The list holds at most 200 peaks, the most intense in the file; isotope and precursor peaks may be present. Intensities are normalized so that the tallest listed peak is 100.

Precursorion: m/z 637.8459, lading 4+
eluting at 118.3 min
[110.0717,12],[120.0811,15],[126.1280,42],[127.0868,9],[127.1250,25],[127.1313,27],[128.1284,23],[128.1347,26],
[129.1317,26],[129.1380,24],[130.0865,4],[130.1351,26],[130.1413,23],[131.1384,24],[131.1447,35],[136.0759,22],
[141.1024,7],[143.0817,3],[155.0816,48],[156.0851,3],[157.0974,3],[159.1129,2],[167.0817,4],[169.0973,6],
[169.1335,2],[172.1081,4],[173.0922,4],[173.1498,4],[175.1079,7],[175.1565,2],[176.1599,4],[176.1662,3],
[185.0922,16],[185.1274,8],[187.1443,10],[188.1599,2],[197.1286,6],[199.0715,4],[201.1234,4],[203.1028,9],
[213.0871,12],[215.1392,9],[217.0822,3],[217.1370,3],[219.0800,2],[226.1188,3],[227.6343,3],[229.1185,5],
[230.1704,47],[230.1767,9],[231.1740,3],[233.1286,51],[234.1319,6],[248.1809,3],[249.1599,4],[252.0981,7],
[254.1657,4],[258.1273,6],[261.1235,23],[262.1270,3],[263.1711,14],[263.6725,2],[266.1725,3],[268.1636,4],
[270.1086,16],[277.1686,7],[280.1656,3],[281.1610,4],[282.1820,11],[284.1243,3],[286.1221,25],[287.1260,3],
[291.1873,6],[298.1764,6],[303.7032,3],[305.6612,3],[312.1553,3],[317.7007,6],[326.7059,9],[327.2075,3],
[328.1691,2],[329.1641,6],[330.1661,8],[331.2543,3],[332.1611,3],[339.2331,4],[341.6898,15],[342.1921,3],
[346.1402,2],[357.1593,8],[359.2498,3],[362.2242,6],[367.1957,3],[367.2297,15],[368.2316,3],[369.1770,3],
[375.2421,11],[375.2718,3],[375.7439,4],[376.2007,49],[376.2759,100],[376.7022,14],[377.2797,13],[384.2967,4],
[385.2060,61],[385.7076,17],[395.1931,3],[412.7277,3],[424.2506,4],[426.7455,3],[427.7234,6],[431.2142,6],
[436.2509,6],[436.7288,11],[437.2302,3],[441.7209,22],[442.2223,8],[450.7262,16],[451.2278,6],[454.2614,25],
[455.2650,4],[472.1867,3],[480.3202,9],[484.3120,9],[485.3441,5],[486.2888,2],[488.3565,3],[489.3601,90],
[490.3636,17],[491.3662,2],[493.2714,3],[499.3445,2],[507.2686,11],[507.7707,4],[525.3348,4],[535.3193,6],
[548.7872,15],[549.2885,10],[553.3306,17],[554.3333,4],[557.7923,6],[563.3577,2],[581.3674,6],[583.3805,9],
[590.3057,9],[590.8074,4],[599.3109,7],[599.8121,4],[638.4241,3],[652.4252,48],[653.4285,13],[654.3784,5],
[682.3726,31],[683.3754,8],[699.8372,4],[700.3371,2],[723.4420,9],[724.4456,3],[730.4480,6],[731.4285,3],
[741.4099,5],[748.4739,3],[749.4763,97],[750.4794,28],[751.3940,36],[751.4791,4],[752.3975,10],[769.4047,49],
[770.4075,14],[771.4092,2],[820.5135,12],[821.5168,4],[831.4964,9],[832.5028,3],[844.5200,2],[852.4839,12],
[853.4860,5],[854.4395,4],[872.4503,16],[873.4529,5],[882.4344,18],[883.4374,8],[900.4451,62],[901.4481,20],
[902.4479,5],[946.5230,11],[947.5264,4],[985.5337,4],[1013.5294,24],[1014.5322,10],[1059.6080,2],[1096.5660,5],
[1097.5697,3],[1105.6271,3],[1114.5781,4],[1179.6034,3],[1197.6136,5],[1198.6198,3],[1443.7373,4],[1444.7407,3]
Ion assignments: imm(H) (110.0717), reporter ion (126.1280), internal PG-CO (127.0868), reporter ion (127.1250), reporter ion (127.1313), reporter ion (128.1284), reporter ion (128.1347), reporter ion (129.1317), reporter ion (129.1380), reporter ion (130.1351), reporter ion (130.1413), reporter ion (131.1384), reporter ion (131.1447), imm(Y) (136.0759), internal AP-CO (141.1024), internal PG (155.0816), internal PG M+1 (156.0851), internal AP (169.0973), internal TT-CO (175.1079), internal DP-CO (185.0922), internal IT-CO (187.1443), internal IT-H2O (197.1286), internal ES-H2O (199.0715), internal VE-CO (201.1234), internal TT (203.1028), internal DP (213.0871), internal IT (215.1392), internal ES (217.0822), internal SM (219.0800), b2++ (227.6343), internal VE (229.1185), cleaved tag (230.1704), cleaved tag M+1 (231.1740), internal PY-CO (233.1286), internal PY-CO M+1 (234.1319), internal PY (261.1235), internal PY M+1 (262.1270), b3-H2O++ (268.1636), internal DPG (270.1086), b3++ (277.1686), internal PGM (286.1221), internal PGM M+1 (287.1260), internal TLD-H2O (312.1553), internal TLD (330.1661), internal APY (332.1611), a1+ (339.2331), b4++ (341.6898), b4++ M+1 (342.1921), internal PGMA (357.1593), y1-NH3+ (359.2498), b1+ (367.2297), b1+ M+1 (368.2316), y4++ (375.2421), y4++ M+1 (375.7439), b5-H2O++ (376.2007), y1+ (376.2759), b5-H2O++ M+1 (376.7022), y1+ M+1 (377.2797), b5++ (385.2060), b5++ M+1 (385.7076), internal TTLD (431.2142), b2-H2O+ (436.2509), b6-H2O++ (441.7209), b6-H2O++ M+1 (442.2223), b6++ (450.7262), b6++ M+1 (451.2278), b2+ (454.2614), b2+ M+1 (455.2650), y2+ (489.3601), y2+ M+1 (490.3636), y2+ M+2 (491.3662), b7++ (507.2686), b7++ M+1 (507.7707), a3+ (525.3348), b3-H2O+ (535.3193), b8-H2O++ (548.7872), b8-H2O++ M+1 (549.2885), b3+ (553.3306), b3+ M+1 (554.3333), b8++ (557.7923), b9-H2O++ (599.3109), b9-H2O++ M+1 (599.8121), y3+ (652.4252), y3+ M+1 (653.4285), a4+ (654.3784), b4+ (682.3726), b4+ M+1 (683.3754), a5+ (741.4099), y4+ (749.4763), y4+ M+1 (750.4794), b5-H2O+ (751.3940), y4+ M+2 (751.4791), b5-H2O+ M+1 (752.3975), b5+ (769.4047), b5+ M+1 (770.4075), b5+ M+2 (771.4092), y5+ (820.5135), y5+ M+1 (821.5168), a6+ (872.4503), a6+ M+1 (873.4529), b6-H2O+ (882.4344), b6-H2O+ M+1 (883.4374), b6+ (900.4451), b6+ M+1 (901.4481), b6+ M+2 (902.4479), a7+ (985.5337), b7+ (1013.5294), b7+ M+1 (1014.5322), b8-H2O+ (1096.5660), b8-H2O+ M+1 (1097.5697), y8+ (1105.6271), b8+ (1114.5781), b9-H2O+ (1197.6136), b9-H2O+ M+1 (1198.6198), b11+ (1443.7373), b11+ M+1 (1444.7407)
Candidate sequences:
#1 (+229.16)-HSVESMITTLDPGMAPYIK(+229.16), probability 0.99
Elemental formula: C108[13C]8H188N24[15N]2O33S2
Calculated monoisotopic mass: 2547.3483 Da
Error: +2.4 ppm
Share of listed intensity explained: 82%
Bond coverage: 14 of 18
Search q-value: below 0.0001
Source protein: Protein PRRC1 (PRRC1, Q96M27)
Taxon: Homo sapiens
Neutral mass: 2547.354 Da
Order not shown by the fragments: T9-D11, P12-M14

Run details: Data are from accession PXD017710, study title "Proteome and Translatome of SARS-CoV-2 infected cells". Species of origin: Homo sapiens. Conditions of this sample: run type: fraction series; material: cells; fraction: 7. The peptides come from proteins digested with trypsin. Instrument and fragmentation method: Q Exactive HF, HCD.